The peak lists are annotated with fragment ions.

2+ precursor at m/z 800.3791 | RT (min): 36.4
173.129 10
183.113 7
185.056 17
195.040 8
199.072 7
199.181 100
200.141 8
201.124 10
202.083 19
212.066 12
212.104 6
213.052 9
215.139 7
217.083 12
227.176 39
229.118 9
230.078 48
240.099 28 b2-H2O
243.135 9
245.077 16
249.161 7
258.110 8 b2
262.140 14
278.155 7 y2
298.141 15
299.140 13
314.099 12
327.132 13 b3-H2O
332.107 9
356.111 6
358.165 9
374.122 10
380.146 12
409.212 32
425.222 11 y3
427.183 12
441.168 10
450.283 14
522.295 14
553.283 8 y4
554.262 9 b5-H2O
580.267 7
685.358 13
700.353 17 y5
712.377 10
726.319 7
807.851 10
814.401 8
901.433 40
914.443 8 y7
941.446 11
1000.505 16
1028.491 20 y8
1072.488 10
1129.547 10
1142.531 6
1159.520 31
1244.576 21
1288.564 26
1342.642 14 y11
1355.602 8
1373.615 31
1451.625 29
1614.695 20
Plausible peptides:
1. EQSNINDVFQFMK (confident, 99%)
Theoretical neutral mass: 1598.7399 Da
Matched intensity: 14%
Bond coverage: 7 of 12
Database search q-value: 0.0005
Probable second peptide in the scan: LLEDEVSEYIFDK (2+), giving b2 227.176, y2 262.140, y3 409.212, y4 522.295, y5 685.358, y6 814.401, y7 901.433, y8 1000.505, y9 1129.547, y10 1244.576, y11 1373.615

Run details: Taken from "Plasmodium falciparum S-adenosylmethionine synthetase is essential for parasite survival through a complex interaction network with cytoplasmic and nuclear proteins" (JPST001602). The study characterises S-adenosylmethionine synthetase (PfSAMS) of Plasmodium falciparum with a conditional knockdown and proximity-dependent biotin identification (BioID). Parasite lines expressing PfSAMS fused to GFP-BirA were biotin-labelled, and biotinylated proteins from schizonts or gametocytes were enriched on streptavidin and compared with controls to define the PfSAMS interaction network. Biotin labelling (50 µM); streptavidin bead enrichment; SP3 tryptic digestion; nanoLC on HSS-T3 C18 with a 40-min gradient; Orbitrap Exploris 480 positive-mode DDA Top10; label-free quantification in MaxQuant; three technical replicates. Recorded for this sample: organism: Plasmodium falciparum; strain: NF54; extract: streptavidin pull-down of biotinylated proteins; method: nanoLC-MS/MS Orbitrap Exploris 480 DDA positive mode. Enzymatic digestion was performed using trypsin. The fragmentation method was HCD.